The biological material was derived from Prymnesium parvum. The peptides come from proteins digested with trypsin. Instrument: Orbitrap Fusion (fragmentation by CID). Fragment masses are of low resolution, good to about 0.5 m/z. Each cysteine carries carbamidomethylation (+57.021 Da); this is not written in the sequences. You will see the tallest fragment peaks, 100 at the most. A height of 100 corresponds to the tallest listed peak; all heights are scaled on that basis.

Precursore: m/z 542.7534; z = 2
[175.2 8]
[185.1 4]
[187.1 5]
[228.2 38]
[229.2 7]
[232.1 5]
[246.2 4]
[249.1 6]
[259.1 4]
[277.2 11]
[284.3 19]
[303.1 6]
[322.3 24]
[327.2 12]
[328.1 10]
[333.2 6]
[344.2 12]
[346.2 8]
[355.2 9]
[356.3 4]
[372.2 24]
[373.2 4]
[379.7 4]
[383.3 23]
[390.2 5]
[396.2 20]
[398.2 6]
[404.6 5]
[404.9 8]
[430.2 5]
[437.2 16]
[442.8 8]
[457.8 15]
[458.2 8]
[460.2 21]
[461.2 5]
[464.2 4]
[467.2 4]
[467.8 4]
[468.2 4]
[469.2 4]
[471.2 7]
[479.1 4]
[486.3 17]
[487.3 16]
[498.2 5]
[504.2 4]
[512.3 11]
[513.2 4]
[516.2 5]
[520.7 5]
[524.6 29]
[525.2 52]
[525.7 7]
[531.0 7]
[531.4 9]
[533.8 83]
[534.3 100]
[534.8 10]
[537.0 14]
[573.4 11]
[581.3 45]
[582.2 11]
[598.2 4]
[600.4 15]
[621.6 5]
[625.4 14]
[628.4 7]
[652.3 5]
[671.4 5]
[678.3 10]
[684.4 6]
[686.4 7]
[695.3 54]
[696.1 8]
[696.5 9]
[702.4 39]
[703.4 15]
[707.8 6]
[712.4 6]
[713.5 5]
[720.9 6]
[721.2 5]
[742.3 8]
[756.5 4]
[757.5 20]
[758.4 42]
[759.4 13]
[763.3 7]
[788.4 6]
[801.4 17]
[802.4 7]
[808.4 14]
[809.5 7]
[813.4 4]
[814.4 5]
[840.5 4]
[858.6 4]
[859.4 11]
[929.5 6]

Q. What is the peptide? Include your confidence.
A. EFINGSDFR
Confidence: very high

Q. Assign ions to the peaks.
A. 175.2 [y1] | 249.1 [a2] | 259.1 [b2-H2O] | 277.2 [b2] | 322.3 [y2] | 372.2 [b3-H2O] | 373.2 [b3-H2O iso1] | 390.2 [b3] | 404.9 [y7++] | 437.2 [y3] | 486.3 [b4-H2O] | 504.2 [b4] | 533.8 [precursor-H2O++] | 581.3 [y5] | 582.2 [y5 iso1] | 695.3 [y6] | 696.1 [y6 iso1] | 763.3 [b7] | 808.4 [y7] | 809.5 [y7 iso1]

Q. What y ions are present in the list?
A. y1, y2, y3, y5, y6 and y7.

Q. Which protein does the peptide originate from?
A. Calmodulin (AB1Y20_006987, A0AB34IZV6), residues 1001 to 1009.